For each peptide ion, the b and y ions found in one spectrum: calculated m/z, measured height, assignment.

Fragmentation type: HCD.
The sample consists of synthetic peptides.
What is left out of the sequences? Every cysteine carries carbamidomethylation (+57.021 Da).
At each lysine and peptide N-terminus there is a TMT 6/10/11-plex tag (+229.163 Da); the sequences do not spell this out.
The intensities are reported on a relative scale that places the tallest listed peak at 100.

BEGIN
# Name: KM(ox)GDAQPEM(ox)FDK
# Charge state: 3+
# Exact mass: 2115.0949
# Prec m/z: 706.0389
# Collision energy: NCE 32
m/z:294.218; ab:3.0; annotation:b1²⁺
m/z:367.735; ab:2.0; annotation:b2²⁺
m/z:376.276; ab:46.0; annotation:y1
m/z:393.207; ab:4.0; annotation:y4²⁺
m/z:453.760; ab:56.0; annotation:b4²⁺
m/z:489.278; ab:13.0; annotation:b5²⁺
m/z:491.303; ab:20.0; annotation:y2
m/z:506.255; ab:53.0; annotation:y6²⁺
m/z:553.307; ab:100.0; annotation:b6²⁺
m/z:587.428; ab:4.0; annotation:b1
m/z:601.834; ab:5.0; annotation:b7²⁺
m/z:638.371; ab:30.0; annotation:y3
m/z:666.355; ab:25.0; annotation:b8²⁺
m/z:739.873; ab:8.0; annotation:b9²⁺
m/z:785.406; ab:17.0; annotation:y4
m/z:813.407; ab:1.0; annotation:b10²⁺
m/z:870.920; ab:8.0; annotation:b11²⁺
m/z:906.512; ab:6.0; annotation:b4
m/z:977.549; ab:6.0; annotation:b5
m/z:1011.502; ab:38.0; annotation:y6
m/z:1105.608; ab:27.0; annotation:b6
m/z:1139.560; ab:2.0; annotation:y7
m/z:1210.598; ab:10.0; annotation:y8
m/z:1331.703; ab:1.0; annotation:b8
m/z:1382.646; ab:1.0; annotation:y10
END

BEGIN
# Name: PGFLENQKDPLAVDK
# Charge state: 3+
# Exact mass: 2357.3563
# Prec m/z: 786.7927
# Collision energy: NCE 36
m/z:376.276; ab:76.0; annotation:y1
m/z:384.244; ab:8.0; annotation:b2
m/z:491.303; ab:19.0; annotation:y2
m/z:531.313; ab:13.0; annotation:b3
m/z:590.371; ab:12.0; annotation:y3
m/z:644.397; ab:7.0; annotation:b4
m/z:661.408; ab:17.0; annotation:y4
m/z:672.419; ab:3.0; annotation:y8²⁺
m/z:686.903; ab:10.0; annotation:b8²⁺
m/z:744.417; ab:100.0; annotation:b9²⁺
m/z:773.440; ab:9.0; annotation:b5
m/z:774.492; ab:4.0; annotation:y5
m/z:792.943; ab:3.0; annotation:b10²⁺
m/z:793.469; ab:6.0; annotation:y10²⁺
m/z:849.485; ab:7.0; annotation:b11²⁺
m/z:857.991; ab:2.0; annotation:y11²⁺
m/z:871.545; ab:57.0; annotation:y6
m/z:885.004; ab:7.0; annotation:b12²⁺
m/z:887.482; ab:3.0; annotation:b6
m/z:914.533; ab:2.0; annotation:y12²⁺
m/z:934.538; ab:3.0; annotation:b13²⁺
m/z:986.572; ab:5.0; annotation:y7
m/z:992.051; ab:7.0; annotation:b14²⁺
m/z:1015.541; ab:3.0; annotation:b7
m/z:1016.578; ab:3.0; annotation:y14²⁺
END

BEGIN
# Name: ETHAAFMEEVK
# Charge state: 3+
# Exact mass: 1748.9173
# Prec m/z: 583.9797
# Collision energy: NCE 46
m/z:299.163; ab:100.0; annotation:b3²⁺
m/z:334.682; ab:43.0; annotation:b4²⁺
m/z:359.213; ab:17.0; annotation:b1
m/z:370.200; ab:20.0; annotation:b5²⁺
m/z:376.276; ab:30.0; annotation:y1
m/z:443.735; ab:2.0; annotation:b6²⁺
m/z:460.260; ab:42.0; annotation:b2
m/z:475.344; ab:16.0; annotation:y2
m/z:597.319; ab:24.0; annotation:b3
m/z:604.387; ab:8.0; annotation:y3
m/z:668.357; ab:10.0; annotation:b4
m/z:733.429; ab:7.0; annotation:y4
m/z:739.394; ab:6.0; annotation:b5
m/z:864.470; ab:3.0; annotation:y5
END

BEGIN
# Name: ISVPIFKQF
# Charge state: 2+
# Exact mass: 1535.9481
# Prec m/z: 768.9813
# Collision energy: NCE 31
m/z:343.254; ab:33.0; annotation:b1
m/z:430.286; ab:41.0; annotation:b2
m/z:504.808; ab:3.0; annotation:y6²⁺
m/z:529.355; ab:68.0; annotation:b3
m/z:622.413; ab:25.0; annotation:b7²⁺
m/z:626.407; ab:2.0; annotation:b4
m/z:651.403; ab:12.0; annotation:y3
m/z:686.442; ab:37.0; annotation:b8²⁺
m/z:739.492; ab:10.0; annotation:b5
m/z:798.471; ab:17.0; annotation:y4
m/z:886.560; ab:6.0; annotation:b6
m/z:911.555; ab:4.0; annotation:y5
m/z:1008.608; ab:100.0; annotation:y6
m/z:1107.676; ab:10.0; annotation:y7
m/z:1194.708; ab:37.0; annotation:y8
END

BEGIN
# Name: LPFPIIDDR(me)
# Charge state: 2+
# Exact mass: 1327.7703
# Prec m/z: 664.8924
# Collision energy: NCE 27
m/z:189.135; ab:23.0; annotation:y1
m/z:304.162; ab:100.0; annotation:y2
m/z:343.254; ab:75.0; annotation:b1
m/z:419.188; ab:10.0; annotation:y3
m/z:440.307; ab:1.0; annotation:b2
m/z:493.769; ab:2.0; annotation:y8²⁺
m/z:587.375; ab:7.0; annotation:b3
m/z:742.409; ab:4.0; annotation:y6
m/z:797.512; ab:4.0; annotation:b5
m/z:910.596; ab:5.0; annotation:b6
m/z:986.531; ab:35.0; annotation:y8
m/z:1025.623; ab:31.0; annotation:b7
m/z:1140.650; ab:7.0; annotation:b8
END